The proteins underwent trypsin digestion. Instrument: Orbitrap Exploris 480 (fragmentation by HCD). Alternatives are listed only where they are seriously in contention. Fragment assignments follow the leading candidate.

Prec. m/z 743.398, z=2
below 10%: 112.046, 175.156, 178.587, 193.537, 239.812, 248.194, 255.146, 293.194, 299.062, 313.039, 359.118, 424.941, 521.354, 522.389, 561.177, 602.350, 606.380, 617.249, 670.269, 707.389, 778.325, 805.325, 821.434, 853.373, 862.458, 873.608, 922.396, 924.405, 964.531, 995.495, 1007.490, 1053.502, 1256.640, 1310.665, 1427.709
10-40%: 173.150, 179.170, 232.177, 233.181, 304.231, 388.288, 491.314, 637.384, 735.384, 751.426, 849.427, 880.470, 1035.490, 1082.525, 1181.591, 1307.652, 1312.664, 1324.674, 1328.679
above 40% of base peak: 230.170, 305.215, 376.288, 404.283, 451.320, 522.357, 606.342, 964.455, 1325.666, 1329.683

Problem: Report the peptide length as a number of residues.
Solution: Length: 8 residues.

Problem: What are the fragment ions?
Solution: 404.28 = b1 | 522.36 = y2 | 964.46 = b6 | 305.22 = tag ion | 451.32 = y1 | 606.34 = b3 | 376.29 = a1 | 751.43 = y4 | 1082.53 = y7 | 880.47 = y5 | 491.31 = b2 | 1035.49 = b7 | 735.38 = b4 | 637.38 = y3 | 849.43 = b5 | 707.39 = a4 | 995.50 = y6 | 1007.49 = a7 | 862.46 = y5-H2O | 359.12 = internal-DEN | 821.43 = a5

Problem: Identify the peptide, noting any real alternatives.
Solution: (+304.21)-VSDENDAK(+304.21) (confidence 99%)

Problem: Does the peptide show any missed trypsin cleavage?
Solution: There are none.

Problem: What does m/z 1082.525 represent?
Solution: The signal at m/z 1082.525 is annotated y7: the last 7 residues (SDENDAK), charge 1+.

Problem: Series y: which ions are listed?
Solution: y1, y2, y3, y4, y5, y6 and y7.

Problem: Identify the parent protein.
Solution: ATP-dependent RNA helicase DDX39A (DDX39A, O00148), residues 390 to 397; the same sequence is also encoded elsewhere (other genes: 1).